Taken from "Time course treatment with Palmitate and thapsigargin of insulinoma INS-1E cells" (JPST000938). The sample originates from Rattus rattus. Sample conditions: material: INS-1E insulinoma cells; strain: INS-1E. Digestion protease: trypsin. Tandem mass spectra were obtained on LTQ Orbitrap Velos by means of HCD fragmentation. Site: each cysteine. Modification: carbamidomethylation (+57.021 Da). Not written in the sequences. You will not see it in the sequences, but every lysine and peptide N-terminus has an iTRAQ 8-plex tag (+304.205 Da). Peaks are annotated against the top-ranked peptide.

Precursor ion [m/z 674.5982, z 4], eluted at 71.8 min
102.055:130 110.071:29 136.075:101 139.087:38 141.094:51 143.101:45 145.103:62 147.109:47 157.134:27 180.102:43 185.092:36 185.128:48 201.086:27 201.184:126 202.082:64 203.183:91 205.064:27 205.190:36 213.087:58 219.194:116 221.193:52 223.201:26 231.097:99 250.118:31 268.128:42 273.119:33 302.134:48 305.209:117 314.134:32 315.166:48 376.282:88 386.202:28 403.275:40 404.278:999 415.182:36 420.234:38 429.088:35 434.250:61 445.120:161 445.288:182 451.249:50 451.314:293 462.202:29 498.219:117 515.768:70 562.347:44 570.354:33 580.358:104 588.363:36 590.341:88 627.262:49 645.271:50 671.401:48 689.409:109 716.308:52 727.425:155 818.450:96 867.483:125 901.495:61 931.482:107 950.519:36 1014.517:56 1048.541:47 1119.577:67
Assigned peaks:
- 451.314: y(1)
- 580.358: y(2)
- 727.425: y(3)
- 931.482: y(5)
- 404.278: b(1)
- 588.363: b(3)
- 689.409: b(4)
- 818.450: b(5)
- 1048.541: b(7)
- 1119.577: b(8)
- 562.347: y(2)-H2O
- 867.483: y(5)-CH4SO
- 1014.517: y(6)-CH4SO
- 570.354: b(3)-H2O
- 671.401: b(4)-H2O
- 901.495: b(6)-H2O
- 376.282: a(1)
- 157.134: int. AL-CO
- 185.092: int. PS
- 185.128: int. AL
- 201.086: int. EA
- 202.082: int. SN
- 205.064: int. M[+15.9949]G
- 213.087: int. TE-H2O
- 231.097: int. TE
- 273.119: int. ASN
- 302.134: int. TEA
- 315.166: int. SNL
- 386.202: int. LASN
- 415.182: int. PSTE
- 462.202: int. SNLM[+15.9949]
- 645.271: int. PSTETE
- 102.055: immonium E
- 305.209: tag ion
Ranking:
- VPSTETEALASNLM[+15.9949]GM[+15.9949]FEK [99%]
Modified residues: oxidation on M14 and oxidation on M16 | Chemical formula: C102[13C]14H191N27[15N]2O39S2 | Matched intensity: 63% | Bonds covered: 10 of 18 | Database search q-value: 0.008 | Source protein: Rab GDP dissociation inhibitor alpha (Gdi1, P50398) | Location: 119-137 | Observed mass: 2694.364 Da | Stretches of unproven order: P2-S3, T6-E7, L9-M14, G15-M16